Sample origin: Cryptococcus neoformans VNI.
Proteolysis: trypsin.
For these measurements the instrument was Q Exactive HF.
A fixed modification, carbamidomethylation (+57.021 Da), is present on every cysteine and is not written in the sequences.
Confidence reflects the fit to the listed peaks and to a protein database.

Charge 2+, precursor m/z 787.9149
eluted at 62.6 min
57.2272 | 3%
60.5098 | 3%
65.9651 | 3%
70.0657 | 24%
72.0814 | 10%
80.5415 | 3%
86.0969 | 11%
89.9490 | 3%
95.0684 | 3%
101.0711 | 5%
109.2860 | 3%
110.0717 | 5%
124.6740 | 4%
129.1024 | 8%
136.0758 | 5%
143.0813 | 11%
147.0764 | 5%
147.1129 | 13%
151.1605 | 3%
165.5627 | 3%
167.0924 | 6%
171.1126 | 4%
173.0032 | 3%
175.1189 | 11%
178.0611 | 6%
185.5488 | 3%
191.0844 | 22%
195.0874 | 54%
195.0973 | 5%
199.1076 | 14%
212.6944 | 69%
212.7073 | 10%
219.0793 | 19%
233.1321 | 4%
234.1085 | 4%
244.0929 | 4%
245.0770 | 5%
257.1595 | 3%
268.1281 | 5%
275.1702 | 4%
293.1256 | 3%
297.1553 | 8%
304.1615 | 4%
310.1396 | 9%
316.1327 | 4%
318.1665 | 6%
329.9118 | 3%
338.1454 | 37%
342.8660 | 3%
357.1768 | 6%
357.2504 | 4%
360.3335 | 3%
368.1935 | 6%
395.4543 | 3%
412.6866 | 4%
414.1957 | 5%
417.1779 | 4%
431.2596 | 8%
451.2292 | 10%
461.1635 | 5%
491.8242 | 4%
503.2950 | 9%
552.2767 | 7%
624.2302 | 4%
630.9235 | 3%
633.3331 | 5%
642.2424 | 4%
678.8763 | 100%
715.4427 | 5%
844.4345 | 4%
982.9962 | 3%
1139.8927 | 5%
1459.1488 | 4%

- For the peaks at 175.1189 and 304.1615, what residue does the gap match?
  A gap of 129.0426 fits glutamate (E), residue mass 129.0426.

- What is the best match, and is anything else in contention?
    SMPTSGAIDIVAKER | 99%

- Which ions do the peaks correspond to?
  70.0657 is imm(P), 72.0814 is imm(V), 86.0969 is imm(L/I), 175.1189 is y1, 191.0844 is a2, 219.0793 is b2, 304.1615 is y2, 316.1327 is b3, 357.1768 is internal GAID, 414.1957 is internal PTSGA, 417.1779 is b4, 503.2950 is y4, 678.8763 is y13++, 715.4427 is y6

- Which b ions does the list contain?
  b2, b3 and b4.